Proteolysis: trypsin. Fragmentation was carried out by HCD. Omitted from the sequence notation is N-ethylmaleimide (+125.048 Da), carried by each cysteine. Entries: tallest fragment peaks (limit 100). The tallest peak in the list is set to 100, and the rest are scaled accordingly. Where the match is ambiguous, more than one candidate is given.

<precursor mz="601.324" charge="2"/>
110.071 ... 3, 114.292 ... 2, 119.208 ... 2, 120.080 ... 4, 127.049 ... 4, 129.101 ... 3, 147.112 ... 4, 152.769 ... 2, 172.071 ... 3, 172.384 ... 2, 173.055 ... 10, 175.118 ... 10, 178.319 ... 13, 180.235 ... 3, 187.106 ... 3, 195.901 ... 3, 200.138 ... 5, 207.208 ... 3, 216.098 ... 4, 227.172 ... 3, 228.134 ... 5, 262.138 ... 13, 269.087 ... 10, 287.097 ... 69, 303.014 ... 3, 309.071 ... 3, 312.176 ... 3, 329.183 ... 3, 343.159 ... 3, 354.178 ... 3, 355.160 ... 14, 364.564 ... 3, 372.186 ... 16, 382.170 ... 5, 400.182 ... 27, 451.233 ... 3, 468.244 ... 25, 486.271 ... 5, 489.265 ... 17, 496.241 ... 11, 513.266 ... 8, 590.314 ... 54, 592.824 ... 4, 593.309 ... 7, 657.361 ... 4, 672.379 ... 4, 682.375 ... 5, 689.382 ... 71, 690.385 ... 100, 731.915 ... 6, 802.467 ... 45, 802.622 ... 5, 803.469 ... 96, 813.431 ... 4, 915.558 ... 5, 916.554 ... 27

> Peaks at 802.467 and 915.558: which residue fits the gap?
Spacing 113.091 -> leucine or isoleucine (L/I), residue mass 113.084.

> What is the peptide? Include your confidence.
DGNLLVTGGLDK
Certainty: 0.99

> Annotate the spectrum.
y1-18: 129.101
y1: 147.112
int GN: 172.071
b2: 173.055
int NL-28: 200.138
int TGG: 216.098
int NL: 228.134
y2: 262.138
b3-18: 269.087
b3: 287.097
int TGGL: 329.183
int GGLD: 343.159
a4: 372.186
b4-18: 382.170
b4: 400.182
y5: 489.265
b5-17: 496.241
b5: 513.266
y6: 590.314
y7: 689.382
y8: 802.467
y9: 915.558

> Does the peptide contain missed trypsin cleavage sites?
None were missed.

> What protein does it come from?
Pre-mRNA-processing factor 19 (FGENESH: predicted gene_1.769, A0A0K3C7T7, Rhodotorula toruloides), residues 230 to 241 (other genes whose proteins hold it: 1).

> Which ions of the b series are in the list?
b2, b3, b4 and b5.